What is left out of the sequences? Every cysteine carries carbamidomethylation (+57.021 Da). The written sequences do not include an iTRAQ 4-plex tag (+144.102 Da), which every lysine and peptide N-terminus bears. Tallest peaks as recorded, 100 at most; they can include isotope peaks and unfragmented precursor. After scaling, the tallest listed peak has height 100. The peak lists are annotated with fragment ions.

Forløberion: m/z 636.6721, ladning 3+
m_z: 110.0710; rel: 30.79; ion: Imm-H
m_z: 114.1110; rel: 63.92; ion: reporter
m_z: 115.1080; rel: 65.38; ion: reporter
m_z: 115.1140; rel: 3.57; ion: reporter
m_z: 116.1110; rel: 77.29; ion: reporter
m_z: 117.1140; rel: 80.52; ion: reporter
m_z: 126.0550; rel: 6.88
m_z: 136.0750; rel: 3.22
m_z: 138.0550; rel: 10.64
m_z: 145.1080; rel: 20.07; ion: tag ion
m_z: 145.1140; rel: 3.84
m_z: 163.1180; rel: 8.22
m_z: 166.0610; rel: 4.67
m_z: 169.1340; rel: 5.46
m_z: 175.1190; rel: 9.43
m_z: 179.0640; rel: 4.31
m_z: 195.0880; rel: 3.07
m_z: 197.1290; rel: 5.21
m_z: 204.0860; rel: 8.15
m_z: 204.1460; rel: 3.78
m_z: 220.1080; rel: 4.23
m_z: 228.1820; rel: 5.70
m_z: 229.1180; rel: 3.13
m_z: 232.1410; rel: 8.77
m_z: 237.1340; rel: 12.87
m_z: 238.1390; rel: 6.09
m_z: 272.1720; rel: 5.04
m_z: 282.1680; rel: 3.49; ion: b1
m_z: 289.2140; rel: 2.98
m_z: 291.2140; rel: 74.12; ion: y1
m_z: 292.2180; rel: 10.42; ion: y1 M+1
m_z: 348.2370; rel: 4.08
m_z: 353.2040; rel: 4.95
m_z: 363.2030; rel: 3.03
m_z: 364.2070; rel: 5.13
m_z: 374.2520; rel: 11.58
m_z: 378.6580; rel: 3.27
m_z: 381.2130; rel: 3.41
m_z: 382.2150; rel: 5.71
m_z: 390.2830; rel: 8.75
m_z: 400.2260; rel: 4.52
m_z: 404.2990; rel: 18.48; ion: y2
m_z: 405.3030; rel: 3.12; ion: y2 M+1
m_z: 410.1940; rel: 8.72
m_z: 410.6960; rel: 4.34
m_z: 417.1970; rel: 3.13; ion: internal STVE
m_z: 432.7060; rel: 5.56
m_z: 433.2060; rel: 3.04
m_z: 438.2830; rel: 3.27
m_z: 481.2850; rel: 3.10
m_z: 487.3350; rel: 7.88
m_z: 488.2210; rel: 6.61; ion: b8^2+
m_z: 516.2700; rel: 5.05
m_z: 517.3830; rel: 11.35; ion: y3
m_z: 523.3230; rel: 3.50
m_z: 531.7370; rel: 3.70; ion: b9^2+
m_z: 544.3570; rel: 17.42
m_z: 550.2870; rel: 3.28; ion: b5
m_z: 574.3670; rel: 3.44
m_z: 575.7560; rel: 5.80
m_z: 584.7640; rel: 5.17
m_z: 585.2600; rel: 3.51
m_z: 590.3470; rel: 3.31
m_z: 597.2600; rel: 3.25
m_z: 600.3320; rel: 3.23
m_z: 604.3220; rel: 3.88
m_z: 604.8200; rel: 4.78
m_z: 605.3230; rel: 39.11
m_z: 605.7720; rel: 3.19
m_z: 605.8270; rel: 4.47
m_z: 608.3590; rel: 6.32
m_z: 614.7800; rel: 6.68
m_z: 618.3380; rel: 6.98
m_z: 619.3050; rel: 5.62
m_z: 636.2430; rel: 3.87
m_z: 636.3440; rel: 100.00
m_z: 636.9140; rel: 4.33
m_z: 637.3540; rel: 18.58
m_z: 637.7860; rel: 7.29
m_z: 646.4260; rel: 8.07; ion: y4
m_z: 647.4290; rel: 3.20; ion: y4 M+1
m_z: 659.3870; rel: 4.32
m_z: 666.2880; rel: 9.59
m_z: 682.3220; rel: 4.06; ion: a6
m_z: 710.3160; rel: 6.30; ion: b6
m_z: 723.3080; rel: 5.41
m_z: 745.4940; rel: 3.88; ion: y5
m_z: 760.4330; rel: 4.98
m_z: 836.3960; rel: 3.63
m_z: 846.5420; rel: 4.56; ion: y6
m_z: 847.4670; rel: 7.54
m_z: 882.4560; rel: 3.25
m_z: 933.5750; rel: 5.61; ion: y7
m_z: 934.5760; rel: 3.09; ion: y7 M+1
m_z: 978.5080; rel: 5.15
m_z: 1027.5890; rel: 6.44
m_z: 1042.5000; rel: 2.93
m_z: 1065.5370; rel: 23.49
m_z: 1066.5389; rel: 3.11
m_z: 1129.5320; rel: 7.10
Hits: {"HGPGGCHQSTVELLK": 0.99}
Modifications: only the fixed ones
Molecular formula: C76[13C]6H134N24[15N]2O24S
Precursor mass error: +0.9 ppm
Explained intensity: 48%
Bonds covered: 10 of 14
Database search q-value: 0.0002
Protein match: LCN6 isoform beta (Lcn6, G8XSM1)
Location: 77-91
Taxon: Mus musculus
Precursor neutral mass: 1906.994 Da
Order taken from the database: G2-G5, H7-Q8

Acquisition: Material from Mus musculus was analysed. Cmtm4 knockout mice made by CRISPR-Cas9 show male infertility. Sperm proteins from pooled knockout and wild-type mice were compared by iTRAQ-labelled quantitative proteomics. Sample details: material: sperm; itraq mix: Cmtm4 knockout and wild type. The peptides come from proteins digested with trypsin. Run on Q Exactive.